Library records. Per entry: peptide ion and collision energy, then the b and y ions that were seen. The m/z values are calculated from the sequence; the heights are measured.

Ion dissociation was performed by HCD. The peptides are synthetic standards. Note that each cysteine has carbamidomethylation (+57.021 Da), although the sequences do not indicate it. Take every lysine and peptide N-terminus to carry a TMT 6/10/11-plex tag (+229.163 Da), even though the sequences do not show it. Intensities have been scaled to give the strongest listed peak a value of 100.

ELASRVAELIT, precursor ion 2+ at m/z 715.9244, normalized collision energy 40
120.066|4% = y1
233.150|6% = y2
359.213|32% = b1
393.737|23% = b5++
443.271|5% = b6++
472.297|17% = b2
478.790|10% = b7++
543.311|100% = b8++
599.853|31% = b9++
630.366|9% = b4
656.395|9% = b10++
786.467|1% = b5
801.483|1% = y7
888.515|2% = y8
956.573|1% = b7
959.552|4% = y9
1072.636|8% = y10
1085.615|11% = b8
1198.699|4% = b9

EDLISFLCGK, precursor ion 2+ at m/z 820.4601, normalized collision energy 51
359.213|17% = b1
376.276|3% = y1
433.297|5% = y2
474.240|100% = b2
587.324|20% = b3
593.328|4% = y3
700.408|6% = b4
706.412|1% = y4
787.440|4% = b5

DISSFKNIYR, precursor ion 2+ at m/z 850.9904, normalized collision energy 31
175.119|21% = y1
338.182|4% = y2
345.197|31% = b1
451.266|3% = y3
458.281|10% = b2
545.313|8% = b3
565.309|5% = y4
568.839|2% = b6++
578.837|3% = y7++
622.353|5% = y8++
625.861|8% = b7++
632.345|3% = b4
678.896|100% = y9++
682.403|11% = b8++
763.935|17% = b9++
779.414|3% = b5
922.567|4% = y5
1069.636|6% = y6
1136.672|3% = b6
1156.668|11% = y7
1243.700|31% = y8
1250.714|6% = b7
1356.784|28% = y9
1363.799|6% = b8
1526.862|25% = b9